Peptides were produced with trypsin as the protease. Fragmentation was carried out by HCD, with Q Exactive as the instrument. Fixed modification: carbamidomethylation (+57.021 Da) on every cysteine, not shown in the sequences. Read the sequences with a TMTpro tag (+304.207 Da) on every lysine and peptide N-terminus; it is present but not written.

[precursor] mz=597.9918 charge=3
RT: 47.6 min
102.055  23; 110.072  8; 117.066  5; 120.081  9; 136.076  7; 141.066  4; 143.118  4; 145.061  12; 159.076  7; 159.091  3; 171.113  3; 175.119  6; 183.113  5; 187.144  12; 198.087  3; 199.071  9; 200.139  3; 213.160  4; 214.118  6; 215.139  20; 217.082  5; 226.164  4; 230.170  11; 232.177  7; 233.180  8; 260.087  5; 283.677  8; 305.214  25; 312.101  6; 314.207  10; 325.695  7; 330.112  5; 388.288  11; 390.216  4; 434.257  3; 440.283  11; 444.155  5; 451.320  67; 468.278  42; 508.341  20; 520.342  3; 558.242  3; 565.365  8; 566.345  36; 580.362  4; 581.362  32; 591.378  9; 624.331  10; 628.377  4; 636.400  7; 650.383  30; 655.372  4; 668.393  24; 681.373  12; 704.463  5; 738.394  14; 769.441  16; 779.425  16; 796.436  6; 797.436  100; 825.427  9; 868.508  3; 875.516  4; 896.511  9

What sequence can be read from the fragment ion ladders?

A precursor at m/z 597.9918 with charge 3+ means a neutral mass of 1790.954 Da.

y series (read from the C-terminus; start 19.018, water plus a proton):
y1 451.320: +432.302 = K(+304.21)
y2 566.345: +115.025 = perhaps D
y3 681.373: +115.028 = D
y4 738.394: +57.021 = G
y5 825.427: +87.033 = S
From the final y ion to the full peptide (MH+): 966.53 = an open gap

b ions: N-terminus first, starting mass one proton (1.007):
b1 468.278: +467.271 = Y with the terminal +304.21
b2 581.362: +113.084 = L/I
b3 668.393: +87.031 = S
b4 797.436: +129.043 = E
b5 896.511: +99.075 = V

Joining the ladders at b 896.511 and y 825.427: 71.03 = A

The steps fix YLSEVASGD(115.025 Da)K, where a mass stands for residues that they leave open. Read L as L or I.

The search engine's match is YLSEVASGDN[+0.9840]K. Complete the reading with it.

115.025 Da is N[+0.9840], whose residues add up to 115.027.
The peptide's calculated mass is 1790.955 Da.

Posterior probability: 99%
Identified fragments: 451.32 [y1+] | 226.16 [y1++] | 566.35 [y2+] | 283.68 [y2++] | 681.37 [y3+] | 738.39 [y4+] | 825.43 [y5+] | 468.28 [b1+] | 581.36 [b2+] | 668.39 [b3+] | 797.44 [b4+] | 896.51 [b5+] | 650.38 [b3-H2O+] | 779.43 [b4-H2O+] | 440.28 [a1+] | 769.44 [a4+] | 868.51 [a5+] | 117.07 [int SG-CO] | 141.07 [int AS-H2O] | 143.12 [int VA-CO] | 145.06 [int SG] | 159.08 [int AS] | 171.11 [int VA] | 199.07 [int SE-H2O] | 217.08 [int SE] | 260.09 [int SGD] | 102.06 [imm E] | 136.08 [imm Y] | 305.21 [whole tag]